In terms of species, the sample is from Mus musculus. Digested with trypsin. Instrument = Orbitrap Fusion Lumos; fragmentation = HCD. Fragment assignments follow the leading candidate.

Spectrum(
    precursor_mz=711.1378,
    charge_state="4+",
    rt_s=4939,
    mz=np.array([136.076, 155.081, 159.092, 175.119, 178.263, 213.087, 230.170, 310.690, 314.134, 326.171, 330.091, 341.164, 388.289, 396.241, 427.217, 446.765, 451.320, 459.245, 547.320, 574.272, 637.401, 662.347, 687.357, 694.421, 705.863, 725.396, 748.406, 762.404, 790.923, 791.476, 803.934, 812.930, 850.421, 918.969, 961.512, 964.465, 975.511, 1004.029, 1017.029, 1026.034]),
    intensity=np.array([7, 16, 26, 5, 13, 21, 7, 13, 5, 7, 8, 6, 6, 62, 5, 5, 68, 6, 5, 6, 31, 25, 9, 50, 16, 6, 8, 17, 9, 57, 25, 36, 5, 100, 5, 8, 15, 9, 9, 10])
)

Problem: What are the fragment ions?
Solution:
- y1, 451.320
- y2, 637.401
- y3, 694.421
- y4, 791.476
- y4^2, 396.241
- y5^2, 446.765
- b8^2, 662.347
- b9^2, 705.863
- b10^2, 762.404
- b11^2, 812.930
- b13^2, 918.969
- b14^2, 975.511
- b15^2, 1026.034
- y2-NH3^2, 310.690
- b15-H2O^2, 1017.029
- int PG, 155.081
- int PD, 213.087
- int TPD, 314.134
- int PDI, 326.171
- int PGW, 341.164
- int ITPD, 427.217
- imm(W), 159.092

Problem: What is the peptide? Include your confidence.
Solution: DDFRK[TMTpro]ELDSITPDITPGWK[TMTpro]
Reliability: almost certain, 99%

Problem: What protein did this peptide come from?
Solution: MICOS complex subunit Mic60 (Immt, Q8CAQ8), residues 366 to 384.

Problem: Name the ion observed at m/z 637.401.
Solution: What appears at m/z 637.401 is y2, namely the last 2 residues (WK), charge 1+.